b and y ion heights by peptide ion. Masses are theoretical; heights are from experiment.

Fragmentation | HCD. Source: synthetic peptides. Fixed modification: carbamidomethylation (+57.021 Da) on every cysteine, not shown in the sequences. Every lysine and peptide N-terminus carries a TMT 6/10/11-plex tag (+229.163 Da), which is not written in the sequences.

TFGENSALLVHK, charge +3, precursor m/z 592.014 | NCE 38
257.171/100% "y2(2+)"; 306.705/21% "y3(2+)"; 331.218/6% "b1"; 363.247/8% "y4(2+)";
376.276/85% "y1"; 419.789/4% "y5(2+)"; 478.286/8% "b2"; 513.335/94% "y2";
535.308/7% "b3"; 612.403/33% "y3"; 664.350/15% "b4"; 725.487/14% "y4";
778.393/11% "b5"; 838.571/4% "y5"; 865.425/13% "b6"; 936.462/35% "b7";
1049.547/19% "b8"; 1162.631/6% "b9"; 1261.699/2% "b10"

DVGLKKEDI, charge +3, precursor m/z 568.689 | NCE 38
345.197/100% "b1"; 444.266/25% "b2"; 486.318/25% "b5(2+)"; 501.287/15% "b3";
545.847/15% "y5(2+)"; 602.389/10% "y6(2+)"; 614.371/15% "b4"; 630.900/35% "y7(2+)";
680.434/60% "y8(2+)"; 733.429/15% "y4"

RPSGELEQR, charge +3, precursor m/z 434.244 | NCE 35
175.119/39% "y1"; 193.639/8% "b1(2+)"; 273.156/3% "y4(2+)"; 285.682/2% "b3(2+)";
303.178/59% "y2"; 314.192/3% "b4(2+)"; 378.714/31% "b5(2+)"; 386.271/3% "b1";
432.220/21% "y3"; 435.256/100% "b6(2+)"; 458.230/5% "y8(2+)"; 499.777/85% "b7(2+)";
545.304/22% "y4"; 563.806/20% "b8(2+)"; 674.347/5% "y5"; 731.368/6% "y6";
756.420/2% "b5"; 818.400/3% "y7"; 915.453/5% "y8"; 998.547/2% "b7"

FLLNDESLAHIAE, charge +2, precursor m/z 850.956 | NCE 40
148.060/5% "y1"; 219.098/9% "y2"; 377.239/72% "b1"; 469.241/12% "y4";
490.323/95% "b2"; 603.407/85% "b3"; 685.369/4% "b10(2+)"; 717.450/50% "b4";
832.477/98% "b5"; 961.519/55% "b6"; 1048.551/100% "b7"; 1161.635/44% "b8";
1232.672/41% "b9"

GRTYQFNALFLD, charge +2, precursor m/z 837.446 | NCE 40
247.129/5% "y2"; 443.293/1% "b2"; 491.769/11% "b6(2+)"; 548.790/100% "b7(2+)";
584.309/57% "b8(2+)"; 640.851/17% "b9(2+)"; 707.404/3% "b4"; 714.385/3% "b10(2+)";
835.462/3% "b5"; 982.531/3% "b6"; 1096.574/9% "b7"; 1167.611/9% "b8";
1280.695/3% "b9"

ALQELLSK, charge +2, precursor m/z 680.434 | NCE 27
301.207/97% "b1"; 376.276/48% "y1"; 414.291/100% "b2"; 463.308/81% "y2";
542.350/86% "b3"; 576.392/85% "y3"; 784.477/76% "b5"; 818.518/65% "y5";
897.561/41% "b6"; 946.577/52% "y6"; 984.593/17% "b7"; 1059.661/38% "y7"

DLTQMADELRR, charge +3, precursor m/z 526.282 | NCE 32
175.119/54% "y1"; 222.656/32% "y3(2+)"; 287.177/100% "y4(2+)"; 331.220/3% "y2";
344.690/9% "y5(2+)"; 345.197/17% "b1"; 380.209/11% "y6(2+)"; 444.304/5% "y3";
445.729/8% "y7(2+)"; 458.281/19% "b2"; 559.329/29% "b3"; 573.347/9% "y4";
616.824/24% "y10(2+)"; 687.387/62% "b4"; 688.374/36% "y5"; 701.864/38% "b10(2+)";
759.411/11% "y6"; 818.428/13% "b5"; 889.465/6% "b6"; 890.451/6% "y7";
1004.492/41% "b7"; 1133.535/11% "b8"

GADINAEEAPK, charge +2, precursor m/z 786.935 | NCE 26
287.192/4% "b1"; 358.229/8% "b2"; 376.276/8% "y1"; 473.256/85% "b3";
473.328/100% "y2"; 544.366/46% "y3"; 586.340/19% "b4"; 673.408/24% "y4";
700.383/17% "b5"; 771.420/19% "b6"; 802.451/15% "y5"; 873.488/13% "y6";
900.462/29% "b7"; 987.531/22% "y7"; 1029.505/50% "b8"; 1215.642/8% "y9"

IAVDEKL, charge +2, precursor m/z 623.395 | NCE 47
132.102/10% "y1"; 343.254/100% "b1"; 414.291/98% "b2"; 489.360/35% "y2";
513.360/21% "b3"; 618.402/34% "y3"; 628.387/66% "b4"; 733.429/17% "y4";
757.429/14% "b5"; 832.498/6% "y5"; 903.535/16% "y6"